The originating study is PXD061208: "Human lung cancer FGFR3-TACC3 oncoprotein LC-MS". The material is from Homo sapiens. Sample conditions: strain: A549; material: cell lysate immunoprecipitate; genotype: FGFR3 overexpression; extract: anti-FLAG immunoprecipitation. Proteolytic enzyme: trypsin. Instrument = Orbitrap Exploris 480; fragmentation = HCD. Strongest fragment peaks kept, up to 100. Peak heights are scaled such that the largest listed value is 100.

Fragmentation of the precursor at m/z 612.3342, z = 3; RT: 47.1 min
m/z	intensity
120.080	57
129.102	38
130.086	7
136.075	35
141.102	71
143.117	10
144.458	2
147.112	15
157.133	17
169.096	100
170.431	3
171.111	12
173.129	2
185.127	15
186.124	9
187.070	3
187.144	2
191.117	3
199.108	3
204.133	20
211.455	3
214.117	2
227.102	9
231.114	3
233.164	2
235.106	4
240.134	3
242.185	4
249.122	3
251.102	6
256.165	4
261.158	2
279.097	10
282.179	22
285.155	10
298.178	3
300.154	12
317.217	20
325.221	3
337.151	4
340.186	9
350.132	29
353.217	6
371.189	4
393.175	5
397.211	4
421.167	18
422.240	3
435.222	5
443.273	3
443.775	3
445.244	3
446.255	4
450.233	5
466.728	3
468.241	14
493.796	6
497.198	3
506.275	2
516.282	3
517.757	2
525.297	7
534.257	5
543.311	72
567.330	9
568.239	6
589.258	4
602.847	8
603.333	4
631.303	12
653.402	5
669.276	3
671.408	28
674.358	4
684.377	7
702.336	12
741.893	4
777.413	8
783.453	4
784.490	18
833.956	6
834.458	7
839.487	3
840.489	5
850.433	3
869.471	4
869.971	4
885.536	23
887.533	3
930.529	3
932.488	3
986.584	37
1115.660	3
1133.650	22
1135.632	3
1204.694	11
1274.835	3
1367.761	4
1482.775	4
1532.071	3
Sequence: PAIADYAFTTLKPELGK
Confidence: high
Mods: none; Chemical formula: C86H135N19O25; Precursor error: -3.7 ppm; Explained intensity: 87%; Cleavages seen: 16 of 16; Neutral mass: 1833.981 Da
Ions assigned:
169.096  b2
543.311  y5
141.102  a2
120.080  imm F
129.102  y1-H2O
986.584  y9
136.075  imm Y
350.132  int ADY
671.408  y6
885.536  y8
1133.650  y10
282.179  b3
317.217  y3
204.133  y2
421.167  int ADYA
784.490  y7
157.133  int AI-CO
185.127  int AI
147.112  y1
468.241  b5
171.111  int LG
300.154  int IAD
631.303  b6
702.336  b7
1204.694  y11
143.117  int LG-CO
279.097  int DY
186.124  y2-H2O
567.330  y10 2+
227.102  int PE
340.186  int PEL
602.847  y11 2+
777.413  y14 2+
130.086  y1-NH3
684.377  y12 2+
525.297  y5-H2O
834.458  y15 2+ isotope
251.102  int DY-CO
833.956  y15 2+
493.796  y9 2+
353.217  b4
450.233  b5-H2O
653.402  y6-H2O
869.971  y16 2+ isotope
235.106  int YA
741.893  y13 2+
1482.775  y13
1367.761  y12
256.165  int AIA
869.471  y16 2+
242.185  int LK
446.255  y4
371.189  int AIAD
187.070  int AD
199.108  int PE-CO
249.122  int FT
325.221  a4
443.775  y8 2+ isotope
443.273  y8 2+
497.198  int DYAF